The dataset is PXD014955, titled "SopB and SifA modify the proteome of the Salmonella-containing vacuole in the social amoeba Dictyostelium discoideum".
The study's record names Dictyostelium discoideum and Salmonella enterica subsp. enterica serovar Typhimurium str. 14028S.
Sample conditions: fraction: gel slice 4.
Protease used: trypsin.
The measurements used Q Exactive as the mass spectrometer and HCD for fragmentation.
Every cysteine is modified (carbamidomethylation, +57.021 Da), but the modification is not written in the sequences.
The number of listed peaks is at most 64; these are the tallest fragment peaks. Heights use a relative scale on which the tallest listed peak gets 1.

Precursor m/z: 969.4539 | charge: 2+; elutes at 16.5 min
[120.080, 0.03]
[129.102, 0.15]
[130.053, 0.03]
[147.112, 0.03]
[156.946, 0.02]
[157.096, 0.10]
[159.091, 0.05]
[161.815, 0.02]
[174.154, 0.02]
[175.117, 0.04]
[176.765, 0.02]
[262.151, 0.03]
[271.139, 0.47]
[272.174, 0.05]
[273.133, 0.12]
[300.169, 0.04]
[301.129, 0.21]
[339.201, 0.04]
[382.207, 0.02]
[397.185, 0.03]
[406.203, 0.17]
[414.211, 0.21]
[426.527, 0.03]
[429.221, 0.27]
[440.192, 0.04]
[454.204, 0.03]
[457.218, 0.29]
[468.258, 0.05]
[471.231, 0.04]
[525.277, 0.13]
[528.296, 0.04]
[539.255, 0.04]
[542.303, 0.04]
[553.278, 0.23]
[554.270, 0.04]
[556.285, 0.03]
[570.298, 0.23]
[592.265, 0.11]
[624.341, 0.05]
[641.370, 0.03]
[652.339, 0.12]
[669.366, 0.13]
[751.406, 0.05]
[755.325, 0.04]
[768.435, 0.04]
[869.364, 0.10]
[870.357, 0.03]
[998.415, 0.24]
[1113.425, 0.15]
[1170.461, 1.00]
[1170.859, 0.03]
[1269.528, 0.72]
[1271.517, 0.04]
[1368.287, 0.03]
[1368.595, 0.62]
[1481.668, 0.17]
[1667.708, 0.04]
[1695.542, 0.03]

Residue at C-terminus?
That is arginine (R).

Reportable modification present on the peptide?
Modifications to report: none.

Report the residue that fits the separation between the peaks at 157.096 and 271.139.
Between the peaks lies a gap of 114.043, matching asparagine (N), for which the residue mass is 114.043.

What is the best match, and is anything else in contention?
1. GVNWIVVGDENYGEGSSR, probability 0.99

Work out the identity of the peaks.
{"129.102": "a2", "157.096": "b2", "159.091": "Imm-W", "175.117": "y1", "262.151": "y2", "271.139": "b3", "272.174": "int. WI-CO", "273.133": "int. NW-CO", "300.169": "int. WI", "301.129": "int. NW", "406.203": "y4", "414.211": "int. NWI", "429.221": "a4", "440.192": "b4-NH3", "457.218": "b4", "542.303": "a5", "553.278": "b5-NH3", "570.298": "b5", "592.265": "y6", "641.370": "a6", "652.339": "b6-NH3", "669.366": "b6", "751.406": "b7-NH3", "755.325": "y7", "768.435": "b7", "869.364": "y8", "998.415": "y9", "1113.425": "y10", "1170.461": "y11", "1269.528": "y12", "1368.595": "y13", "1481.668": "y14"}